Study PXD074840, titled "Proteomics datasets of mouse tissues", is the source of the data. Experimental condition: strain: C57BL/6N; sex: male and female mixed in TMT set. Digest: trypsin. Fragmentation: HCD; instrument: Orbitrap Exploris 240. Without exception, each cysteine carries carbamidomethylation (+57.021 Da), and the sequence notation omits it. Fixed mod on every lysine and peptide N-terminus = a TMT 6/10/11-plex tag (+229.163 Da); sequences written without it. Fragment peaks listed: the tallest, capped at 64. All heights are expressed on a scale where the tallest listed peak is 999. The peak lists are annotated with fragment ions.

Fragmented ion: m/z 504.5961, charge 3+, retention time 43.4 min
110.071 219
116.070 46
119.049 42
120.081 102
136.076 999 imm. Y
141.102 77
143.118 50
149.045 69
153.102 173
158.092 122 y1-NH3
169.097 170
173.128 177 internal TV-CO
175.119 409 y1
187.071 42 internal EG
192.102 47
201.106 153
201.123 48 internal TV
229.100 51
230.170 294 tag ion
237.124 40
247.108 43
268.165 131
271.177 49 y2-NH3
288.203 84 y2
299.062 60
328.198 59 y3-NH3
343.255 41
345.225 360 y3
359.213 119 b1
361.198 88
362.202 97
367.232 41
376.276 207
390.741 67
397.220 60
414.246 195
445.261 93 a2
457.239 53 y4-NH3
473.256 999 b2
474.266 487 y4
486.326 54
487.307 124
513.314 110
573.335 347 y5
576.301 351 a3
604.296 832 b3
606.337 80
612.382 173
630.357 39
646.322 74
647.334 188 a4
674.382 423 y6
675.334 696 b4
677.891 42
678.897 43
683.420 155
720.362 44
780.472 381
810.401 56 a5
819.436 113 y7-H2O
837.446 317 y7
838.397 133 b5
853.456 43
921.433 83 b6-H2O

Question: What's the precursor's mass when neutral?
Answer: Neutral mass = 3 × (m/z − 1.00728) = 1510.766 Da.

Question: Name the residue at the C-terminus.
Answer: Arginine, written R.

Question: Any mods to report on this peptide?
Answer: Modifications to report: none.

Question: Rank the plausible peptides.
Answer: ENMAYTVEGIR
Probability: 0.99